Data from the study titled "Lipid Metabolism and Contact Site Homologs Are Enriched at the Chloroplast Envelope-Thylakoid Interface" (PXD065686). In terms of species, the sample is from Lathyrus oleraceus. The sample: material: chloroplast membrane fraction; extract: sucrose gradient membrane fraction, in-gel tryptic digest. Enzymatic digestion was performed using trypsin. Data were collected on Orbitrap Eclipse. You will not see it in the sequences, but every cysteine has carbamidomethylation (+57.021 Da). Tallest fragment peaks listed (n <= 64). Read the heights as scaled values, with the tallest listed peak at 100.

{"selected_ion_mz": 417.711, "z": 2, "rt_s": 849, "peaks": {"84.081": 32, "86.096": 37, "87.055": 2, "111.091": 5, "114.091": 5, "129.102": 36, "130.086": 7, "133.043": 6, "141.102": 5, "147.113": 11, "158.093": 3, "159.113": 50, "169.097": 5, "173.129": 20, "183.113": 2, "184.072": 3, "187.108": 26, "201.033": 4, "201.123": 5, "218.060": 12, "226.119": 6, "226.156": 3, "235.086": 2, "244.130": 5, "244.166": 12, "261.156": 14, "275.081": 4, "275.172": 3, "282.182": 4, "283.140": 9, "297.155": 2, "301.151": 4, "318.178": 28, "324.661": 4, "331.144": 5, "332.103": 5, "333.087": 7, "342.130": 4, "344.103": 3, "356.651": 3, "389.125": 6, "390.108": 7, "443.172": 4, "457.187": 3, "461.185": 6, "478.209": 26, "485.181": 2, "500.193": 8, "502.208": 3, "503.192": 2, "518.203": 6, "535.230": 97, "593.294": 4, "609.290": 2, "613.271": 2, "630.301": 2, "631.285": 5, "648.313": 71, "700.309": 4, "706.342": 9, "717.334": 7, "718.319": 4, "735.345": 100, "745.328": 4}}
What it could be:
  VSLGCGNK	0.99
Formula: C33H59N11O12S
Calculated mass: 833.4065 Da
Matched intensity: 83%
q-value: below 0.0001
From protein: Thylakoid lumenal protein TL20.3, chloroplastic (KIW84_025236, A0A9D4YLC0)
Location: 217-224
Order not fixed by the main ion series: none
Fragment ions: y(1) at 147.113, y(2) at 261.156, y(3) at 318.178, y(4) at 478.209, y(5) at 535.230, y(6) at 648.313, y(6)^2 at 324.661, y(7) at 735.345, b(2) at 187.108, y(1)-H2O at 129.102, y(1)-NH3 at 130.086, y(2)-NH3 at 244.130, y(3)-NH3 at 301.151, y(4)-NH3 at 461.185, y(5)-NH3 at 518.203, y(6)-NH3 at 631.285, y(7)-H2O at 717.334, y(7)-NH3 at 718.319, b(2)-H2O at 169.097, b(3)-H2O at 282.182, a(2) at 159.113, internal-SL-CO at 173.129, internal-SL-H2O at 183.113, internal-SL at 201.123, internal-GC at 218.060, internal-GCG at 275.081, internal-LGC at 331.144, internal-CGN at 332.103, internal-GCGN at 389.125, immonium K-NH3 at 84.081, immonium L/I at 86.096, immonium N at 87.055, immonium C(cam) at 133.043